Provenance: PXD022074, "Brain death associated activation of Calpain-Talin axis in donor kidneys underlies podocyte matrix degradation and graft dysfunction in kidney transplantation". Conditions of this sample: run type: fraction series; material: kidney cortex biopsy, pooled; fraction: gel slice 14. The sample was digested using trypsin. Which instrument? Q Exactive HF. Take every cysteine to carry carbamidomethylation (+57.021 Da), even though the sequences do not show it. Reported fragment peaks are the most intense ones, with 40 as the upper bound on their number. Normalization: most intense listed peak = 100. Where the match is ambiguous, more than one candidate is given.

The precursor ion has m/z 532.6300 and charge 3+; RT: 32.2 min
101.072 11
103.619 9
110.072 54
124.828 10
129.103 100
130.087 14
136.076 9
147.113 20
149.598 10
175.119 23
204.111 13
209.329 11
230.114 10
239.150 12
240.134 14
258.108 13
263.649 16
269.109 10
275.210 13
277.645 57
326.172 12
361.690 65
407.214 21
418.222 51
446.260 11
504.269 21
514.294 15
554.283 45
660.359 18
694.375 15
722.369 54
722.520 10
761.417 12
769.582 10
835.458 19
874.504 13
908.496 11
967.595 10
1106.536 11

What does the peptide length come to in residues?
It contains 13 residues.

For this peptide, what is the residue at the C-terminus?
Lysine [K].

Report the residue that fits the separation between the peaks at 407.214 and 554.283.
The distance between the peaks is 147.069, which fits the residue mass of phenylalanine (F), 147.068.

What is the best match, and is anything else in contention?
(+42.01)-AHRFPALTQEQKK
Confidence: probable, 90%
Also possible: none close

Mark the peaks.
129.103	y1-H2O
361.690	b6²⁺
277.645	b4²⁺
722.369	b6
110.072	imm H
554.283	b4
407.214	b3
147.113	y1
835.458	b7
660.359	y5
514.294	y4-H2O
694.375	a6
130.087	y1-NH3
874.504	y7
275.210	y2
204.111	b3²⁺
258.108	QE internal
761.417	y6
326.172	b5²⁺
101.072	imm Q
230.114	TQ internal